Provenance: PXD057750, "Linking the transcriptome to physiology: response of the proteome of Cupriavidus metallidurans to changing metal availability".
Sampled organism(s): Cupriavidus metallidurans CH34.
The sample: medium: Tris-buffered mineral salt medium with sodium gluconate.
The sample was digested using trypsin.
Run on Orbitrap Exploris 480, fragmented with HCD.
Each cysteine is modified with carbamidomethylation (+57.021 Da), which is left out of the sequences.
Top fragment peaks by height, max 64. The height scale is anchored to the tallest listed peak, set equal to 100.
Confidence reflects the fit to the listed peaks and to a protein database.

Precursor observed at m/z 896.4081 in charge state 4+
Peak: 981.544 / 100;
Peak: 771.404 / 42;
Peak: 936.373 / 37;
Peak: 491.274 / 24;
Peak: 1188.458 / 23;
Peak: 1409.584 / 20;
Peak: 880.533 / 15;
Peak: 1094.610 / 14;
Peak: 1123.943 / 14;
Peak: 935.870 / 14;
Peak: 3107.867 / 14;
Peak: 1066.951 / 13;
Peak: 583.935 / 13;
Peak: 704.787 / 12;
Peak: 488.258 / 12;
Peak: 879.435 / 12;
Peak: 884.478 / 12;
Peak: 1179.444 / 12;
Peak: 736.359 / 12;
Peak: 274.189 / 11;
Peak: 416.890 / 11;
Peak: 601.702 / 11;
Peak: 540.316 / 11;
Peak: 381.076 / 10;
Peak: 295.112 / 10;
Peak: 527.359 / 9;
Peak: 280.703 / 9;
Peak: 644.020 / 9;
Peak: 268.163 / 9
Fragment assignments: y9 (981.54); y7 (771.40); y9^2 (491.27); b21^2 (1188.46); y10 (1094.61); b20^2 (1123.94); b17^2 (935.87); b13^2 (704.79); y8 (884.48); b21-18^2 (1179.44); y4 (540.32); PIG internal (268.16)
Suggested sequence: EAGHGM[Oxidation]GPCMLHNPSYDFNDELLPIGSSFFVK
Confidence: 55%
Other possibilities: EAGHGMGPCM[Oxidation]LHNPSYDFNDELLPIGSSFFVK (35%)
Protein match: Hippurate hydrolase (Benzoylglycine amidohydrolase) (Hippuricase) (hipO, Q1LIJ5)
Residues: 357-388
Observed mass: 3581.603 Da